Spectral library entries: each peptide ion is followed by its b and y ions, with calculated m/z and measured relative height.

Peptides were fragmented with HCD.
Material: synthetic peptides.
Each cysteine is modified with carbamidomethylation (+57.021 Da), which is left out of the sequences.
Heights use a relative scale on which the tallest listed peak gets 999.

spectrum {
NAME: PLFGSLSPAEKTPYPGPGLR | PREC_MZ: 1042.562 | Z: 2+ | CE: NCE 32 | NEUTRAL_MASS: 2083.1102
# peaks
175.119;73 [y1], 211.144;291 [b2], 358.213;127 [b3]
415.234;73 [b4], 442.277;54 [y4], 499.299;54 [y5]
502.266;145 [b5], 596.352;363 [y6], 615.350;54 [b6]
691.875;109 [y13(2+)], 702.382;218 [b7], 735.391;91 [y14(2+)]
759.415;36 [y7], 791.933;36 [y15(2+)], 835.449;36 [y16(2+)]
856.468;527 [y8], 863.960;109 [y17(2+)], 870.472;36 [b9]
937.494;236 [y18(2+)], 957.515;309 [y9], 994.036;91 [y19(2+)]
999.515;73 [b10], 1085.610;218 [y10], 1127.609;54 [b11]
1214.653;91 [y11], 1228.657;73 [b12], 1285.690;73 [y12]
1382.743;999 [y13], 1469.775;472 [y14], 1488.773;73 [b14]
1582.859;109 [y15], 1669.891;54 [y16], 1726.912;91 [y17]
1873.981;36 [y18]
}

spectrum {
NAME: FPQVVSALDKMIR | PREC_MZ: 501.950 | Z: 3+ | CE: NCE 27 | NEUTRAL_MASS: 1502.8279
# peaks
175.119;143 [y1], 245.128;285 [b2], 274.173;143 [y4(2+)]
288.203;95 [y2], 331.686;95 [y5(2+)], 373.187;95 [b3]
388.228;95 [y6(2+)], 419.243;238 [y3], 467.263;285 [y8(2+)]
472.255;48 [b4], 516.797;571 [y9(2+)], 547.338;190 [y4]
566.331;809 [y10(2+)], 630.361;999 [y11(2+)], 662.365;285 [y5]
678.887;951 [y12(2+)], 933.519;190 [y8], 1032.587;143 [y9]
}

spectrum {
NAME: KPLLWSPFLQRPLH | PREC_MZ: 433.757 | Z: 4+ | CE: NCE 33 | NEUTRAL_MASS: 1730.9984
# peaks
156.077;999 [y1], 226.155;160 [b2], 269.161;50 [y2]
319.705;50 [b5(2+)], 325.690;40 [y5(2+)], 336.531;529 [y8(3+)]
339.239;390 [b3], 363.221;20 [b6(2+)], 365.542;30 [y9(3+)]
366.214;150 [y3], 382.232;280 [y6(2+)], 452.323;699 [b4]
455.767;509 [y7(2+)], 456.271;250 [b11(3+)], 504.293;999 [y8(2+)]
522.315;170 [y4], 547.809;190 [y9(2+)], 638.402;220 [b5]
650.373;410 [y5], 725.434;90 [b6], 763.457;509 [y6]
910.526;290 [y7], 1007.578;20 [y8]
}

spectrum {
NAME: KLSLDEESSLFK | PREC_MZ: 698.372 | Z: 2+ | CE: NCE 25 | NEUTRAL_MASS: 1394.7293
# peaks
147.113;180 [y1], 242.186;220 [b2], 294.181;320 [y2]
329.218;30 [b3], 442.302;70 [b4], 494.297;30 [y4]
557.329;120 [b5], 581.329;130 [y5], 634.324;30 [y11(2+)]
710.372;80 [y6], 815.415;30 [b7], 839.415;270 [y7]
902.447;20 [b8], 954.441;340 [y8], 989.479;120 [b9]
1067.526;170 [y9], 1102.563;240 [b10], 1154.558;999 [y10]
1249.631;240 [b11], 1267.642;549 [y11]
}

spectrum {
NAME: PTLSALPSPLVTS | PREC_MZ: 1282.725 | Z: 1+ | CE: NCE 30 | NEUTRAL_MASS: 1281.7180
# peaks
199.108;80 [b2], 207.098;10 [y2], 306.166;30 [y3]
312.192;120 [b3], 399.224;130 [b4], 470.261;579 [b5]
516.303;669 [y5], 583.345;480 [b6], 603.335;60 [y6]
680.398;120 [b7], 700.388;999 [y7], 767.430;150 [b8]
813.472;190 [y8], 864.483;30 [b9], 884.509;10 [y9]
971.541;20 [y10], 977.567;90 [b10], 1076.635;110 [b11]
1177.683;40 [b12]
}

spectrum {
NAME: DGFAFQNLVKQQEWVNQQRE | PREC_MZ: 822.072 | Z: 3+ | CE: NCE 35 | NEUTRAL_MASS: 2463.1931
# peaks
148.060;380 [y1], 173.056;90 [b2], 304.162;140 [y2]
320.124;619 [b3], 391.161;310 [b4], 432.220;140 [y3]
560.279;240 [y4], 666.288;90 [b6], 674.322;999 [y5]
736.866;350 [y11(2+)], 753.373;110 [b13(2+)], 773.390;659 [y6]
786.400;160 [y12(2+)], 842.942;150 [y13(2+)], 899.963;150 [y14(2+)]
959.469;659 [y7], 1037.527;150 [y16(2+)], 1073.045;140 [y17(2+)]
1088.512;360 [y8], 1216.571;240 [y9], 1344.629;180 [y10]
1472.724;100 [y11]
}

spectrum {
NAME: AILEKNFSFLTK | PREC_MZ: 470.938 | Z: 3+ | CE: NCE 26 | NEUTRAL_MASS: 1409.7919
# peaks
147.113;20 [y1], 185.128;140 [b2], 248.160;40 [y2]
361.245;20 [y3], 492.779;160 [y8(2+)], 508.313;50 [y4]
557.301;110 [y9(2+)], 595.345;60 [y5], 613.843;999 [y10(2+)]
669.393;10 [b6], 670.385;50 [y11(2+)], 742.413;40 [y6]
856.456;100 [y7], 984.551;60 [y8], 1113.594;10 [y9]
}

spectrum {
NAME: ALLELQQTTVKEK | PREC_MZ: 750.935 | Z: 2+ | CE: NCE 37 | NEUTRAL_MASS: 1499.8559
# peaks
147.113;110 [y1], 185.128;999 [b2], 276.155;170 [y2]
298.213;420 [b3], 404.250;460 [y3], 427.255;220 [b4]
503.319;190 [y4], 537.811;40 [y9(2+)], 602.333;30 [y10(2+)]
604.366;190 [y5], 658.875;40 [y11(2+)], 705.414;270 [y6]
833.473;200 [y7], 961.531;270 [y8], 1074.615;340 [y9]
1203.658;270 [y10], 1316.742;140 [y11]
}

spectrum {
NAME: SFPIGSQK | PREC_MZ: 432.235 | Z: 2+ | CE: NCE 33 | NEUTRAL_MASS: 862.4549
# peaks
147.113;240 [y1], 235.108;111 [b2], 275.171;92 [y2]
315.184;647 [y6(2+)], 362.203;111 [y3], 419.225;814 [y4]
532.309;481 [y5], 629.362;999 [y6]
}

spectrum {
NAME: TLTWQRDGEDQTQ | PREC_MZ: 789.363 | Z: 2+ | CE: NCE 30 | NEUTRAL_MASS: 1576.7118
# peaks
147.076;999 [y1], 215.139;699 [b2], 248.124;969 [y2]
316.187;280 [b3], 677.274;110 [y6], 716.329;100 [b12(2+)]
786.426;170 [b6], 901.453;170 [b7], 948.402;230 [y8]
1076.460;250 [y9], 1087.517;240 [b9], 1202.544;529 [b10]
1262.540;270 [y10], 1330.602;410 [b11], 1363.587;380 [y11]
1431.650;180 [b12]
}

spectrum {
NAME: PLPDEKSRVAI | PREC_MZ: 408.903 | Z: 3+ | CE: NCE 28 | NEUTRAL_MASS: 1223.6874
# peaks
132.102;100 [y1], 203.139;30 [y2], 211.144;240 [b2]
337.221;40 [y6(2+)], 401.743;170 [y7(2+)], 423.224;70 [b4]
458.309;20 [y4], 459.256;70 [y8(2+)], 507.783;999 [y9(2+)]
545.341;300 [y5], 547.304;20 [b10(2+)], 564.325;160 [y10(2+)]
673.436;70 [y6], 802.478;130 [y7], 917.505;120 [y8]
1014.558;10 [y9]
}

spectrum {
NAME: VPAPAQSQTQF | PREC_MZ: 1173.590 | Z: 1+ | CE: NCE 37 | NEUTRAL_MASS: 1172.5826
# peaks
166.086;70 [y1], 197.128;999 [b2], 268.166;769 [b3]
294.145;240 [y2], 365.218;390 [b4], 395.193;220 [y3]
436.255;410 [b5], 523.251;70 [y4], 564.314;310 [b6]
651.346;150 [b7], 779.405;80 [b8], 906.432;280 [y8]
1074.521;70 [y10]
}

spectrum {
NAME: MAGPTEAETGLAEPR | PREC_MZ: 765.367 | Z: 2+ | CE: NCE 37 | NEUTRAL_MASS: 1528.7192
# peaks
175.119;100 [y1], 203.085;100 [b2], 260.106;90 [b3]
272.172;999 [y2], 401.214;70 [y3], 472.251;170 [y4]
585.336;70 [y5], 635.817;30 [y12(2+)], 642.357;340 [y6]
743.405;549 [y7], 872.447;490 [y8], 943.484;749 [y9]
1072.527;370 [y10], 1129.519;20 [b12], 1173.575;280 [y11]
1270.627;80 [y12], 1327.649;140 [y13], 1398.686;50 [y14]
}

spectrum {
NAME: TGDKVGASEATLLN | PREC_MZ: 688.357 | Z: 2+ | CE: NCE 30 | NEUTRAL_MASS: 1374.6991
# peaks
133.061;944 [y1], 159.076;54 [b2], 246.145;999 [y2]
359.229;91 [y3], 402.198;200 [b4], 423.204;182 [b9(2+)]
458.722;436 [b10(2+)], 501.267;327 [b5], 509.246;581 [b11(2+)]
558.288;91 [b6], 565.788;218 [b12(2+)], 622.330;73 [b13(2+)]
629.325;272 [b7], 716.357;109 [b8], 845.400;200 [b9]
916.437;436 [b10], 1017.485;654 [b11], 1102.610;109 [y11]
1130.569;872 [b12], 1243.653;109 [b13]
}